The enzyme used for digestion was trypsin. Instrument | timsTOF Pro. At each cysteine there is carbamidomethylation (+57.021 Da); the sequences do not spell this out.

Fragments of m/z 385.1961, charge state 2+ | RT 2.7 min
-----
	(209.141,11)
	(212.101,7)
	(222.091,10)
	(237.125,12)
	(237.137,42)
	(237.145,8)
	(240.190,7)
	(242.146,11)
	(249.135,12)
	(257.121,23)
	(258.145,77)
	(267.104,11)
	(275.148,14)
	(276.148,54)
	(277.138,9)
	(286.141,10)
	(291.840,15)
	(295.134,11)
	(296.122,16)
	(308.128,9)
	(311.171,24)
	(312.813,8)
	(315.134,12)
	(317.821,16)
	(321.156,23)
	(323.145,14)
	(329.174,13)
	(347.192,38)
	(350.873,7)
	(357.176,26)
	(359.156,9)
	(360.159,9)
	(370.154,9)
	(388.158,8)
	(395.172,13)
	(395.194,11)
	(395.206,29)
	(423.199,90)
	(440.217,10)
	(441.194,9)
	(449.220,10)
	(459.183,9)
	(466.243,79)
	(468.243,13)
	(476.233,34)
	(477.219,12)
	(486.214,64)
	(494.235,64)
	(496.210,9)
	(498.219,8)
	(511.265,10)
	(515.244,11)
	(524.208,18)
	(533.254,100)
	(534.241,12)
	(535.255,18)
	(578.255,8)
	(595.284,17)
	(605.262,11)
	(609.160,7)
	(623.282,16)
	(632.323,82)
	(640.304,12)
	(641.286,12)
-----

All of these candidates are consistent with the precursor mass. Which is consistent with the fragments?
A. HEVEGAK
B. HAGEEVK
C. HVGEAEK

The answer is C. Matched b and y ions per candidate: 3 for A, 4 for B and 9 for C.

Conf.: high
Annotated peaks:
y(3) 347.192
y(4) 476.233
y(5) 533.254
y(6) 632.323
b(2) 237.137
b(4) 423.199
b(4)++ 212.101
b(5) 494.235
b(6) 623.282
y(2)-H2O 258.145
y(5)-H2O 515.244
b(3)-H2O 276.148
b(6)-H2O 605.262
a(2) 209.141
a(4) 395.206
a(5) 466.243
a(6) 595.284
internal VGE 286.141
internal VGEA 357.176